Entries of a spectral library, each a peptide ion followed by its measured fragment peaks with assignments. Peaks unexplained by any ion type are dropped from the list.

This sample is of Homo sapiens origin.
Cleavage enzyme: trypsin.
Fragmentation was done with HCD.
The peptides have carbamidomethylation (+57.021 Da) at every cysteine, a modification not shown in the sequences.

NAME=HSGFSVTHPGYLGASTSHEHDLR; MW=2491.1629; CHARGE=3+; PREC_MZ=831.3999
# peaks
(110.072, 999)(imm. H) (175.120, 109)(y1) (197.104, 63)(a2)
(225.099, 458)(b2) (288.204, 621)(y2) (318.146, 65)(internal PGY)
(418.198, 63)(b8-H2O^2) (427.203, 67)(b8^2) (429.190, 59)(b4)
(504.240, 64)(b10^2) (540.291, 83)(y4) (576.770, 72)(y10^2)
(585.774, 179)(b11^2) (633.310, 58)(b12-H2O^2) (642.315, 62)(b12^2)
(642.815, 67)(b12^2 iso1) (669.333, 68)(y5) (670.824, 62)(b13^2)
(671.330, 63)(b13^2 iso1) (698.330, 105)(b7-H2O) (716.338, 166)(b7)
(806.396, 70)(y6) (820.398, 608)(y15^2) (825.396, 371)(p-H2O^3)
(835.389, 156)(b8-H2O) (853.398, 225)(b8) (888.928, 63)(y16^2)
(889.423, 78)(y16^2 iso1) (893.427, 73)(y7) (939.451, 83)(y17^2)
(1032.501, 73)(y19^2) (1033.006, 105)(y19^2 iso1) (1081.502, 105)(y9)
(1102.998, 244)(b21^2) (1134.552, 328)(y21^2) (1152.543, 78)(y10)
(1178.067, 302)(y22^2) (1209.566, 313)(y11) (1322.653, 110)(y12)
(1639.788, 193)(y15)
Confidence: 0.99

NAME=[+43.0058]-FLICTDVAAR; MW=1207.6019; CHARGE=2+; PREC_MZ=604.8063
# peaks
(191.081, 547)(b1) (199.180, 65)(internal LI-CO) (227.175, 35)(internal LI)
(274.122, 38)(internal IC) (276.170, 45)(a2) (304.165, 484)(b2)
(317.192, 68)(y3) (396.688, 40)(y7^2) (416.261, 150)(y4)
(417.253, 56)(b3) (453.229, 36)(y8^2) (531.288, 96)(y5)
(632.334, 264)(y6) (774.357, 32)(y7-H2O) (775.348, 31)(b6-H2O)
(792.365, 999)(y7) (905.448, 453)(y8) (1018.525, 115)(y9)
Confidence: 0.99

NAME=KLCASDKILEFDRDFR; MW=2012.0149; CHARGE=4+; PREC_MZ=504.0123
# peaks
(102.056, 156)(imm. E) (120.081, 278)(imm. F) (175.119, 341)(y1)
(297.161, 103)(y4^2) (322.188, 999)(y2) (428.209, 121)(y6^2)
(492.731, 171)(y7^2) (499.755, 487)(p-NH3^4) (500.006, 536)(p-NH3^4 iso1)
(549.273, 856)(y8^2) (591.287, 275)(y14^3) (605.815, 434)(y9^2)
(628.981, 192)(y15^3) (675.317, 182)(b6) (770.890, 97)(y12^2)
(803.409, 132)(b7) (806.410, 173)(y13^2)
Confidence: 0.99